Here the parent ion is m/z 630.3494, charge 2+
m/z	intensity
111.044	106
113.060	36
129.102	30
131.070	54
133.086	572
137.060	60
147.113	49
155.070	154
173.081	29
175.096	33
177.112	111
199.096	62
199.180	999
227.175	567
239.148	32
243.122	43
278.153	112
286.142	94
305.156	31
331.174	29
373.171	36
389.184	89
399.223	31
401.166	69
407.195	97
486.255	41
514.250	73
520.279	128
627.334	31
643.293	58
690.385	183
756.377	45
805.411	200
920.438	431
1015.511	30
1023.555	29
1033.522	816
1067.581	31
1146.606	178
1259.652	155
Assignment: ILLDDGLLEMK [almost certain, 99%]
Modifications: none | Chemical formula: C56H98N12O18S | Theoretical neutral mass: 1258.6843 Da | Precursor mass error: -0.0 ppm | Share of listed intensity explained: 68% | Backbone bonds with an ion: 10 of 10 | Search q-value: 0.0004 | Protein match: Pyruvate kinase 1 (pyk1, Q55863) | Protein positions: 136-146 | Protein's organism: Synechocystis sp. | Neutral mass: 1258.684 Da | Residues whose order the peaks leave open: none
Annotated peaks:
mz,ion
147.113,y1 +K
278.153,y2 +M
407.195,y3 +E
520.279,y4 +L
690.385,y6 +GL
805.411,y7 +D
920.438,y8 +D
1033.522,y9 +L
1146.606,y10 +L
227.175,b2 +IL
627.334,b6
129.102,y1-H2O
389.184,y3-H2O
1015.511,y9-H2O
199.180,a2
399.223,internal DGLL
401.166,internal LDDG

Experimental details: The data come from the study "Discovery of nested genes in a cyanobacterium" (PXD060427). The sample originates from Synechocystis sp. PCC 6803. The proteins underwent trypsin digestion. The spectra were recorded on Q Exactive HF. The peak lists were processed by MaxQuant, which moves fragments of known charge to their 1+ m/z.